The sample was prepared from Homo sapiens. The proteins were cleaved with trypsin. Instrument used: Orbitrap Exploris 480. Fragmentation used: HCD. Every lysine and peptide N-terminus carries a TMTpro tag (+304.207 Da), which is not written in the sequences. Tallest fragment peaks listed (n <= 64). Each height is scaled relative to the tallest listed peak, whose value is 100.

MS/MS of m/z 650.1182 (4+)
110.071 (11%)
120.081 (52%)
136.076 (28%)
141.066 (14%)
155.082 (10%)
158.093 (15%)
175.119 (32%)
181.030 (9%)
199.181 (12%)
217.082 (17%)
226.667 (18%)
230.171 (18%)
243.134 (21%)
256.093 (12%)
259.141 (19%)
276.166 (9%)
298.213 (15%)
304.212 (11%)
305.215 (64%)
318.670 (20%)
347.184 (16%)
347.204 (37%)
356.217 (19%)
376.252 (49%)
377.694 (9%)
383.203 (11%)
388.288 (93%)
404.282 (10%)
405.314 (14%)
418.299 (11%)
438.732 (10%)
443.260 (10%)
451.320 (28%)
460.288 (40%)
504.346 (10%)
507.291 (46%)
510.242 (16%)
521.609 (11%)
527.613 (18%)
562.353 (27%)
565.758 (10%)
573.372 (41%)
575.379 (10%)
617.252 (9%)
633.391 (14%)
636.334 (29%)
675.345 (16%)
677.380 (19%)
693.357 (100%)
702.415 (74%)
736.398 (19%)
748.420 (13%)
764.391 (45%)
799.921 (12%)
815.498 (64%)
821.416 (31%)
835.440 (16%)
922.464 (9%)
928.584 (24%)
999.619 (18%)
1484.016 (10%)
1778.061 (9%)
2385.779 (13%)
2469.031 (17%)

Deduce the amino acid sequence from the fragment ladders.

Precursor at m/z 650.1182 and 4+, hence neutral mass 2596.444 Da.

y ladder, starting at 19.018 for water plus a proton, read from the C-terminus:
y1 175.119: +156.101 = R
y2 276.166: +101.047 = T
y3 347.204: +71.038 = A
y4 460.288: +113.084 = L/I
y5 573.372: +113.084 = L/I
y6 702.415: +129.043 = E
y7 815.498: +113.083 = L/I
y8 928.584: +113.086 = L/I
y9 999.619: +71.035 = A
Remaining mass between the last y ion and MH+: 1597.83 = residues not identified by this step

b series (read from the N-terminus; start 1.007, a proton):
b1 376.252: +375.245 = A with the terminal +304.21
b2 507.291: +131.039 = M
b3 636.334: +129.043 = E
b4 693.357: +57.023 = G
b5 764.391: +71.034 = A
b6 821.416: +57.025 = G
b7 922.464: +101.048 = T

Across the two ladders, b 922.464 to the complement of y 999.619: 676.38 = residues not identified by this step

These steps get as far as AMEGAGT[gap 676.38]ALLELLATR, leaving the gaps open. L = Leu or Ile.

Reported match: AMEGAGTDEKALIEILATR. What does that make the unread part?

DEK[TMTpro] weighs 676.372, for the gap of 676.38.
Whole peptide: calculated 2596.439 Da, measured 2596.444.

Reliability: firm, 99%
Marked peaks: y1-NH3 at 158.09, y1 at 175.12, TD internal at 217.08, IE internal at 243.13, y2-NH3 at 259.14, y2 at 276.17, ALI internal at 298.21, whole tag at 305.22, y3 at 347.20, LIE internal at 356.22, b1 at 376.25, y4-NH3 at 443.26, y4 at 460.29, KA internal at 504.35, b2 at 507.29, EK internal at 562.35, y5 at 573.37, EKA internal at 633.39, b3 at 636.33, b4-H2O at 675.35, DEK internal at 677.38, b4 at 693.36, y6 at 702.42, a5 at 736.40, DEKA internal at 748.42, b5 at 764.39, b10(2+) at 799.92, y7 at 815.50, b6 at 821.42, b11(2+) at 835.44, b7 at 922.46, y8 at 928.58, y9 at 999.62